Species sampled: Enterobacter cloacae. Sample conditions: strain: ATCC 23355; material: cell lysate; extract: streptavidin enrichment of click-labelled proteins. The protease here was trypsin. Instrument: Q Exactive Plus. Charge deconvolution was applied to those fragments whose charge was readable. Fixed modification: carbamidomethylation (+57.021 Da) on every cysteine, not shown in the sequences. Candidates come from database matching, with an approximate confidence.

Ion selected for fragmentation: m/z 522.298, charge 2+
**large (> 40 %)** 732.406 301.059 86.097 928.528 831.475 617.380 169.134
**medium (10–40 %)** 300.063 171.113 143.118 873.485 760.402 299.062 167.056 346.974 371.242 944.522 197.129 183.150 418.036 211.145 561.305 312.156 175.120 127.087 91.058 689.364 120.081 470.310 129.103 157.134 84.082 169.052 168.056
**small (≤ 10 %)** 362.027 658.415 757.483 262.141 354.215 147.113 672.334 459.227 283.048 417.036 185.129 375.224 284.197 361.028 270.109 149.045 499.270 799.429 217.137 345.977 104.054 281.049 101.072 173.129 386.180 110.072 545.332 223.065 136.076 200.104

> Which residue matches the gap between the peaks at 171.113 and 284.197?
The gap is 113.084, which matches leucine or isoleucine (L/I), residue mass 113.084.

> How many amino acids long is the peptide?
Residues: 9.

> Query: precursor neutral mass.
Mass (neutral) 1042.581 Da, computed as (m/z − 1.00728) × 2.

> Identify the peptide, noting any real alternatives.
VALAQWLDK [very strong]

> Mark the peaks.
- y1, 147.113
- y2, 262.141
- y3, 375.224
- y4, 561.305
- y5, 689.364
- y6, 760.402
- y7, 873.485
- y8, 944.522
- b2, 171.113
- b3, 284.197
- y1-H2O, 129.103
- y5-NH3, 672.334
- a2, 143.118
- int(LAQW), 499.270
- imm K-NH3, 84.082
- imm L/I, 86.097
- imm Q, 101.072

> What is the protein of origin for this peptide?
ATPase RavA (ravA, A0A7H8UB54), residues 385 to 393.

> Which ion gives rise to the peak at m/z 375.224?
Peak at m/z 375.224, assigned y3: the last 3 residues (LDK), charge 1+.

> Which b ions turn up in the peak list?
b2 and b3.

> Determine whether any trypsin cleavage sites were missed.
No, none.